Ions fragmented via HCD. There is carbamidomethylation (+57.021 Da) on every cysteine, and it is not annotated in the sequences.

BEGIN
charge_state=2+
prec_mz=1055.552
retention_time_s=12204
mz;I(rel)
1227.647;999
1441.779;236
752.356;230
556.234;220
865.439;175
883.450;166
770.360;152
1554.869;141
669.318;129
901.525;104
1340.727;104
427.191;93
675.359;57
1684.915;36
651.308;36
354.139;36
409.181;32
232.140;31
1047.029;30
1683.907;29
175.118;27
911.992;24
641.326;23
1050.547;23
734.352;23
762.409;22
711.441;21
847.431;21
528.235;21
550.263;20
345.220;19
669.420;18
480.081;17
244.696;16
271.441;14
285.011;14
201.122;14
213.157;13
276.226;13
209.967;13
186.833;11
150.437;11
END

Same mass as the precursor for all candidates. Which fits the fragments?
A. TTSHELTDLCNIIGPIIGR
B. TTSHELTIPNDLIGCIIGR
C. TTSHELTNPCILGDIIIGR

B fits best. A count of matched b and y ions gives 12 for A, 15 for B and 12 for C.

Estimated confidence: 0.99
Marked peaks:
175.118: y1
232.140: y2
345.220: y3
354.139: int(SHE)
409.181: b4-H2O
427.191: b4
556.234: b5
641.326: a6
651.308: b6-H2O
669.318: b6
675.359: y6
752.356: b7-H2O
770.360: b7
865.439: b8-H2O
883.450: b8
901.525: y8
1047.029: precursor-NH3++
1227.647: y11
1340.727: y12
1441.779: y13
1554.869: y14
1683.907: y15
1684.915: y15 iso1